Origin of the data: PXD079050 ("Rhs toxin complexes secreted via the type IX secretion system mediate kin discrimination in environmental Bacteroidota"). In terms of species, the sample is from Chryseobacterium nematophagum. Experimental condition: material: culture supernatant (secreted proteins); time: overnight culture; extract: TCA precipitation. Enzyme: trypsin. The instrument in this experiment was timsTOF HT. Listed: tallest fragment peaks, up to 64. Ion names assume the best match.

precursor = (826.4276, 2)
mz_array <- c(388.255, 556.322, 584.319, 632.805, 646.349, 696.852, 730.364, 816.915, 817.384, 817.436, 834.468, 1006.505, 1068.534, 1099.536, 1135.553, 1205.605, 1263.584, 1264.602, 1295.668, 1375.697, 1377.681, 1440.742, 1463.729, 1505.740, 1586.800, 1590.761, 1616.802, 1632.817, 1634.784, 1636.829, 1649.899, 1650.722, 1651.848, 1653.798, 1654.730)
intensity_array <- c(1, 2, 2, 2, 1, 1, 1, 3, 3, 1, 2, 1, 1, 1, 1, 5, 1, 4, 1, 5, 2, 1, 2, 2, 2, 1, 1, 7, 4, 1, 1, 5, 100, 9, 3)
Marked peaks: y3 = 388.26, y5 = 646.35, y9 = 1068.53, y10 = 1205.61, y12 = 1375.70, b5 = 584.32, b7 = 834.47, b9 = 1006.51, b10 = 1135.55, b11 = 1264.60, b11 2+ = 632.81, b12 = 1377.68, b13 = 1505.74, a5 = 556.32, p = 1651.85
Call: IYGIHHLGDEEIQK
Posterior probability: 99%
Modified residues: none; Formula: C74H114N20O23; Precursor error: +2.5 ppm; Organism: Chryseobacterium nematophagum; Termini: one end was not made by the enzyme; Stretches of unproven order: I1-Y2, G3-I4, H6-L7, G8-D9